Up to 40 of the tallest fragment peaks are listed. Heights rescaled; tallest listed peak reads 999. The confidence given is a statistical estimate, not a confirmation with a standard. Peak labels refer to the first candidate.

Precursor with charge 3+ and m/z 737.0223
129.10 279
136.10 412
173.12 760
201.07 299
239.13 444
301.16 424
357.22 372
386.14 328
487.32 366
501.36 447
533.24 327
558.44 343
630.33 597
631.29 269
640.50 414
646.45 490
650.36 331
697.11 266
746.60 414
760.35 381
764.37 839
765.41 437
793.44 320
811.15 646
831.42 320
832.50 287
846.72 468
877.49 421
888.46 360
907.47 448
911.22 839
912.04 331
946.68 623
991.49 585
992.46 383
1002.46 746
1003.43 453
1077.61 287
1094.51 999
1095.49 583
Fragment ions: y1-18 129.10, immonium Y 136.10, b2 239.13, y3 301.16, b3 386.14, y5 487.32, b4 533.24, b10^2 558.44, b5 646.45, y6 650.36, b6 760.35, y7 764.37, y7 iso1 765.41, b7 831.42, y8 877.49, b8 888.46, y9 991.49, y9 iso1 992.46, b9 1002.46, b9 iso1 1003.43, y10 1094.51, y10 iso1 1095.49
Match: THFFLNAGNLCNLNYGEGPK
How sure: 99%
Mods: none | Molecular formula: C99H145N27O29S | Monoisotopic mass: 2208.0422 Da | Species: Mus musculus | Order taken from the database: T1-H2, G16-E17, G18-K20

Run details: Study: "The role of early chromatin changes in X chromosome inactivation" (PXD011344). The biological source of the sample is Mus musculus. Sample conditions: strain: TX1072 female embryonic stem cell line or derived clone; material: embryonic stem cell nuclear extract; extract: anti-FLAG immunoprecipitation, on-bead digest. The proteins underwent trypsin digestion. Note that the data were acquired on Orbitrap Fusion with HCD fragmentation. The fragment scans are low resolution (about ±0.5 m/z).